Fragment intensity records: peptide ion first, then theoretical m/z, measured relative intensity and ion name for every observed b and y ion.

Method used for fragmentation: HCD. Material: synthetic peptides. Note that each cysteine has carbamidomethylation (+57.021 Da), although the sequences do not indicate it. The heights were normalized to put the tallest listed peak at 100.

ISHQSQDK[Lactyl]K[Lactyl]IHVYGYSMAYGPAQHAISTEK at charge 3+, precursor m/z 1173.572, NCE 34
147.113 17 y1
338.182 87 b3
464.235 70 y4
466.241 77 b4
577.319 36 y5
648.356 33 y6
723.870 83 b11(2+)
785.415 75 y7
796.358 44 b7
996.474 70 b8
1008.495 23 b16(2+)
1081.564 74 y10
1109.533 53 b18(2+)
1138.585 100 y11
1196.591 73 b9
1301.648 50 y12
1309.675 37 b10
1372.686 40 y13
1590.758 27 y15

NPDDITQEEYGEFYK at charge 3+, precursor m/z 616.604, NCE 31
147.113 75 y1
212.103 28 b2
310.176 40 y2
442.157 36 b4
457.245 45 y3
555.241 23 b5
586.287 10 y4
643.309 87 y5
656.289 17 b6
784.347 15 b7
806.372 100 y6
913.390 3 b8
935.415 23 y7
1042.432 11 b9
1064.457 12 y8
1293.563 7 y10

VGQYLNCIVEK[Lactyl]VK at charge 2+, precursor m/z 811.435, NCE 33
147.113 51 y1
157.097 23 b2
246.181 20 y2
285.156 100 b3
446.297 52 y3
448.219 21 b4
561.303 8 b5
575.340 54 y4
674.408 63 y5
787.492 36 y6
1061.566 47 y8
1174.650 8 y9

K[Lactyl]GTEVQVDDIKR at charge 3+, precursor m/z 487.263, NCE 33
175.119 57 y1
208.653 11 y3(2+)
258.145 65 b2
266.166 7 y4(2+)
303.214 12 y2
323.680 12 y5(2+)
358.185 2 b6(2+)
359.193 21 b3
373.214 5 y6(2+)
416.298 35 y3
437.243 4 y7(2+)
486.777 8 y8(2+)
488.235 45 b4
531.325 37 y4
587.304 23 b5
630.333 9 y11(2+)
646.352 100 y5
715.362 12 b6
745.420 69 y6
873.479 26 y7
972.547 12 y8

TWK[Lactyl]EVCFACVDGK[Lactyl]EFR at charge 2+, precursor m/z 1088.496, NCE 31
175.119 100 y1
288.134 29 b2
322.187 18 y2
451.230 7 y3
488.250 42 b3
617.293 43 b4
651.346 16 y4
677.302 3 b10(2+)
708.367 61 y5
716.361 36 b5
780.353 2 y12(2+)
823.394 38 y6
922.463 49 y7
1023.460 7 b7
1094.498 18 b8
1254.528 6 b9
1468.624 3 b11
1559.698 4 y12
1688.741 8 y13

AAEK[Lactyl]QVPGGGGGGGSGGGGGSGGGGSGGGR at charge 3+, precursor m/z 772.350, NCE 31
143.081 1 b2
175.119 21 y1
232.140 3 y2
272.124 4 b3
331.154 5 y9(2+)
346.183 7 y4
374.670 1 y10(2+)
403.181 3 y11(2+)
427.224 1 b8(2+)
431.692 1 y12(2+)
433.215 6 y5
455.735 1 b9(2+)
460.202 8 y13(2+)
472.240 15 b4
484.246 1 b10(2+)
488.713 1 y14(2+)
490.237 5 y6
512.757 1 b11(2+)
517.224 3 y15(2+)
547.258 9 y7
560.740 5 y16(2+)
589.251 3 y17(2+)
600.299 25 b5
604.280 18 y8
661.301 21 y9
699.367 36 b6
703.294 4 y21(2+)
727.337 2 b18(2+)
731.804 4 y22(2+)
748.333 12 y10
755.848 2 b19(2+)
760.315 2 y23(2+)
784.358 1 b20(2+)
796.420 2 b7
805.355 11 y11
808.841 100 y24(2+)
853.441 1 b8
858.376 4 y25(2+)
862.376 8 y12
910.463 1 b9
919.398 9 y13
922.405 2 y26(2+)
976.419 10 y14
1013.944 1 b27(2+)
1024.506 1 b11
1033.441 25 y15
1120.473 11 y16
1138.549 1 b13
1177.494 5 y17
1195.570 2 b14
1234.516 2 y18
1291.537 3 y19
1339.624 1 b16
1348.558 1 y20
1396.645 1 b17
1405.580 1 y21
1519.623 2 y23

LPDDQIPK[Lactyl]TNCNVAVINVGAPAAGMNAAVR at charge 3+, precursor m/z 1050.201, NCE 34
175.119 20 y1
274.187 2 y2
326.171 5 b3
345.224 2 y3
416.262 6 y4
441.198 5 b4
479.250 7 y10(2+)
530.305 3 y5
569.257 43 b5
682.341 70 b6
718.366 12 y7
789.404 9 y8
860.441 6 y9
957.493 100 y10
979.509 10 b8
1028.531 15 y11
1080.557 6 b9
1085.552 96 y12
1184.620 16 y13
1194.600 8 b10
1298.663 30 y14
1411.747 17 y15
1412.216 5 y27(2+)
1510.816 4 y16
1581.853 4 y17

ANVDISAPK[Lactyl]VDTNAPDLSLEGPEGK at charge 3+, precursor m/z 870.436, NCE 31
147.113 67 y1
186.087 65 b2
204.134 20 y2
244.129 4 y5(2+)
285.156 42 b3
400.183 50 b4
430.230 17 y4
487.251 66 y5
513.267 27 b5
534.290 1 b10(2+)
571.290 34 y11(2+)
591.804 2 b11(2+)
600.299 7 b6
616.294 29 y6
671.336 23 b7
699.349 2 b13(2+)
714.354 2 y14(2+)
729.378 18 y7
768.389 12 b8
816.410 25 y8
821.402 1 y16(2+)
897.449 8 b17(2+)
929.494 10 y9
968.505 12 b9
969.986 15 y18(2+)
1044.521 14 y10
1090.540 5 b21(2+)
1105.563 4 y21(2+)
1141.573 100 y11
1212.611 13 y12
1232.098 1 b24(2+)
1269.632 3 y24(2+)
1427.701 9 y14
1468.728 1 b14
1542.728 4 y15
1641.797 2 y16

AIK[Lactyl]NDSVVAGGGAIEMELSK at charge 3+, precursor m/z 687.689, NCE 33
147.113 56 y1
185.128 15 b2
234.145 42 y2
347.229 25 y3
351.177 11 b6(2+)
385.245 34 b3
450.245 27 b8(2+)
476.271 23 y4
485.764 9 b9(2+)
499.287 7 b4
607.312 54 y5
614.314 23 b5
701.346 42 b6
736.355 90 y6
800.415 71 b7
849.439 55 y7
899.483 13 b8
920.476 25 y8
977.497 33 y9
1034.519 45 y10
1091.540 100 y11
1162.577 75 y12
1261.646 8 y13

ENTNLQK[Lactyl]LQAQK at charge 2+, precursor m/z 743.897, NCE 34
147.113 63 y1
244.093 41 b2
275.171 33 y2
345.140 10 b3
346.208 82 y3
459.183 8 b4
474.267 66 y4
571.296 6 b9(2+)
572.267 15 b5
587.351 84 y5
700.326 5 b6
787.467 100 y6
900.442 6 b7
915.526 80 y7
1028.610 43 y8
1141.585 15 b9
1142.653 26 y9
1243.700 15 y10